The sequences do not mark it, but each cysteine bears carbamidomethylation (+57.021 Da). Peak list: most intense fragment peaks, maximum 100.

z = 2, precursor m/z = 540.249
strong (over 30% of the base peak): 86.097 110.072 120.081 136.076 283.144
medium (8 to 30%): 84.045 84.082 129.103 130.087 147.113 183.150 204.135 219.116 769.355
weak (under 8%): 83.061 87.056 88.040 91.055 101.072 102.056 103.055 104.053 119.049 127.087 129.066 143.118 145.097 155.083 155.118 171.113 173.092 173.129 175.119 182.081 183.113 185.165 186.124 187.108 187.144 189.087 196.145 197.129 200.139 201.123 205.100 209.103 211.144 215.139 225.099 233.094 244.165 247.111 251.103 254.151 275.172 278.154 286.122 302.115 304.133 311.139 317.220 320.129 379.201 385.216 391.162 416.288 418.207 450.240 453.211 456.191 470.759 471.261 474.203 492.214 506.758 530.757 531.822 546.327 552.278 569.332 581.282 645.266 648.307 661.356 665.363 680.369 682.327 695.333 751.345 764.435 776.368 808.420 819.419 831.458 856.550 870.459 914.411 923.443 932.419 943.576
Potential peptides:
1. FYSTMATMK (prob. 99%)
Mods: none; Calculated mass: 1078.4827 Da; Matched intensity: 50%; Backbone bonds with an ion: 8 of 8; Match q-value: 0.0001; Precursor neutral mass: 1078.483 Da
Annotation: immonium K-NH3 (84.08); immonium M (104.05); immonium F (120.08); y1-H2O (129.10); y1-NH3 (130.09); immonium Y (136.08); AT-CO internal (145.10); y1 (147.11); AT-H2O internal (155.08); AT internal (173.09); ST internal (189.09); TM-CO internal (205.10); TM internal (233.09); YS internal (251.10); y2 (278.15); a2 (283.14); STM-H2O internal (302.12); b2 (311.14); STM internal (320.13); y3 (379.20); STMA internal (391.16); y4 (450.24); y5 (581.28); y6 (682.33); y7-H2O (751.35); y7 (769.36); y8-H2O (914.41); y8 (932.42)
Probable second peptide in the scan: M[Oxidation]VGLDTGLAGK/2 at m/z 539.29, with y2 (204.14); b2 (247.11); y3 (275.17); b3 (304.13); y6 (546.33); y7 (661.36); y9 (831.46)

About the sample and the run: Digestion: trypsin. Precursor fragmentation: HCD.